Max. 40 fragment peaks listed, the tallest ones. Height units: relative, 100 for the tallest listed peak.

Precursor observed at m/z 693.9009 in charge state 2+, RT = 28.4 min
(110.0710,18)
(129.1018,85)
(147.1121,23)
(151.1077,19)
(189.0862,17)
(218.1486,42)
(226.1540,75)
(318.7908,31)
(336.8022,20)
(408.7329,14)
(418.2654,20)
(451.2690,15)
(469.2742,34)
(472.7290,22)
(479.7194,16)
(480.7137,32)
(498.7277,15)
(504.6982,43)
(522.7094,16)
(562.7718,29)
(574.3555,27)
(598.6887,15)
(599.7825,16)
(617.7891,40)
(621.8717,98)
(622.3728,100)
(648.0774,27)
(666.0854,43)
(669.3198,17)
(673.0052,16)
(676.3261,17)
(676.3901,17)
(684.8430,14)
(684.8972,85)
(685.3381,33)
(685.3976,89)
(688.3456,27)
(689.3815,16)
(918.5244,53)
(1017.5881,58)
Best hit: GSPKVTKDGVTVAK
Confidence in the match: confident, 99%
PTMs: none
Elemental formula: C60H107N17O20
Monoisotopic mass: 1385.7878 Da
Error: -0.4 ppm
Bonds covered: 8 of 13
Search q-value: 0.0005
Source protein: 60 kDa heat shock protein, mitochondrial (HSPD1, P10809)
Residues: 69-82
Organism: Homo sapiens
Order taken from the database: G1-S2, P3-K4, T6-K7, G9-V10, T11-V12
Peak annotations: 129.1018 = y1-H2O | 147.1121 = y1 | 218.1486 = y2 | 226.1540 = int. PK | 418.2654 = y4 | 451.2690 = b5-H2O | 469.2742 = b5 | 574.3555 = y6 | 621.8717 = y12++ | 622.3728 = y12++ M+1 | 684.8972 = prec-H2O++ | 685.3976 = prec-H2O++ M+1 | 689.3815 = y7 | 918.5244 = y9 | 1017.5881 = y10

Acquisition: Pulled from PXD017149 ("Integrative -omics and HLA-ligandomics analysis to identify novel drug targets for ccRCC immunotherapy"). Origin (species): Homo sapiens. The peptides were measured without protease digestion. Spectra from LTQ Orbitrap, fragmentation method HCD.